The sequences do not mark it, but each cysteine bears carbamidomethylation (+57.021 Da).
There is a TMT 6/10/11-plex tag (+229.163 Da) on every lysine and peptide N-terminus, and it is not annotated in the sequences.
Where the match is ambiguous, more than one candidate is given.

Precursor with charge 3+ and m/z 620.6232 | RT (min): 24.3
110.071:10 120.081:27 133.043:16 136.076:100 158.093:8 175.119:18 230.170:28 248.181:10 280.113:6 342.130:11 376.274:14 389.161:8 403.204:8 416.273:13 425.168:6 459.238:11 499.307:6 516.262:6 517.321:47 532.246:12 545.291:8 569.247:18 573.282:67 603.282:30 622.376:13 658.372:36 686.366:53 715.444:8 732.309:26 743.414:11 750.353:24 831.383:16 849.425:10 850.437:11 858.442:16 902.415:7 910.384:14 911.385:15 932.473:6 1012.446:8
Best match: NDGGIYTCFAENNR
How sure: secure
Runners-up: -
Mods: only the fixed ones
Calculated mass: 1858.8471 Da
Error: +0.4 ppm
Share of listed intensity explained: 65%
Backbone bonds with an ion: 11 of 13
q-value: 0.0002
Protein match: Contactin-1 (CNTN1, Q12860)
Location: 477-490
Taxon: Homo sapiens
Neutral mass: 1858.848 Da
Order taken from the database: N1-D2
Fragment ions:
110.071 10 ?
120.081 27 F immonium
133.043 16 C(cam) immonium
136.076 100 Y immonium
158.093 8 y1-NH3
175.119 18 y1
230.170 28 cleaved tag
248.181 10 ?
280.113 6 ?
342.130 11 ?
376.274 14 ?
389.161 8 ?
403.204 8 y3
416.273 13 ?
425.168 6 ?
459.238 11 b2
499.307 6 ?
516.262 6 b3
517.321 47 ?
532.246 12 y4
545.291 8 a4
569.247 18 ?
573.282 67 b4
603.282 30 y5
622.376 13 ?
658.372 36 a5
686.366 53 b5
715.444 8 ?
732.309 26 ?
743.414 11 ?
750.353 24 y6
831.383 16 ?
849.425 10 b6
850.437 11 ?
858.442 16 ?
902.415 7 ?
910.384 14 y7
911.385 15 y7 M+1
932.473 6 b7-H2O
1012.446 8 ?

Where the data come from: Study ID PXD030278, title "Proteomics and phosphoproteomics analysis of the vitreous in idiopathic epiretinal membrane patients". The sample was sourced from Homo sapiens. The study characterizes the vitreous proteome and phosphoproteome of patients with idiopathic epiretinal membrane, compared with patients with idiopathic macular hole as controls, to find fibrosis-related biomarkers and therapeutic targets. Samples were TMT-labelled and pooled, with parallel reaction monitoring used for verification. Sample details: material: vitreous humor. The protease used was trypsin. Instrument: Orbitrap Exploris 480, HCD.